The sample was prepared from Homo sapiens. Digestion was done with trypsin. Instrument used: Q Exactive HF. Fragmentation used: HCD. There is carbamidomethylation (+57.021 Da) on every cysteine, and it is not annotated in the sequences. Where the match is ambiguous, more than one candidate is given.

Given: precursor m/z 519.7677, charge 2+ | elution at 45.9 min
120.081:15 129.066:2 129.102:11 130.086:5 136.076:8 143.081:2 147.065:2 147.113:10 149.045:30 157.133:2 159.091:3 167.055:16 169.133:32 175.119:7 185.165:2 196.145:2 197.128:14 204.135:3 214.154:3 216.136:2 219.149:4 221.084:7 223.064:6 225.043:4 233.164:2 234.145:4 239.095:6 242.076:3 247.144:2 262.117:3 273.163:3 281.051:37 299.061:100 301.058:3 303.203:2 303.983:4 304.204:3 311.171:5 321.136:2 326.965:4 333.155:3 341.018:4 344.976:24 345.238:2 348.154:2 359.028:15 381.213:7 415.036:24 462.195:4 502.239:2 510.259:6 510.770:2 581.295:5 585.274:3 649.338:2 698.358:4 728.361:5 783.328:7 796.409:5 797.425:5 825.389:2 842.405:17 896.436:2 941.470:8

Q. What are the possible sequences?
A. PVNFAEFSK (prob. 0.99)

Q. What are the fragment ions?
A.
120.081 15 imm(F)
129.066 2 n/a
129.102 11 y1-H2O
130.086 5 y1-NH3
136.076 8 n/a
143.081 2 n/a
147.065 2 n/a
147.113 10 y1
149.045 30 n/a
157.133 2 n/a
159.091 3 n/a
167.055 16 n/a
169.133 32 a2
175.119 7 n/a
185.165 2 n/a
196.145 2 n/a
197.128 14 b2
204.135 3 n/a
214.154 3 n/a
216.136 2 y2-H2O
219.149 4 n/a
221.084 7 n/a
223.064 6 n/a
225.043 4 n/a
233.164 2 n/a
234.145 4 y2
239.095 6 n/a
242.076 3 n/a
247.144 2 n/a
262.117 3 n/a
273.163 3 n/a
281.051 37 n/a
299.061 100 n/a
301.058 3 n/a
303.203 2 n/a
303.983 4 n/a
304.204 3 n/a
311.171 5 b3
321.136 2 n/a
326.965 4 n/a
333.155 3 int. NFA
341.018 4 n/a
344.976 24 n/a
345.238 2 n/a
348.154 2 int. FAE
359.028 15 n/a
381.213 7 y3
415.036 24 n/a
462.195 4 int. NFAE
502.239 2 n/a
510.259 6 y4
510.770 2 n/a
581.295 5 y5
585.274 3 n/a
649.338 2 n/a
698.358 4 n/a
728.361 5 y6
783.328 7 n/a
796.409 5 n/a
797.425 5 n/a
825.389 2 n/a
842.405 17 y7
896.436 2 n/a
941.470 8 y8

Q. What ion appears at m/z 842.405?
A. Peak at m/z 842.405, assigned y7: the last 7 residues (NFAEFSK), charge 1+.

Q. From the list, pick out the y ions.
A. y1, y2, y3, y4, y5, y6, y7 and y8.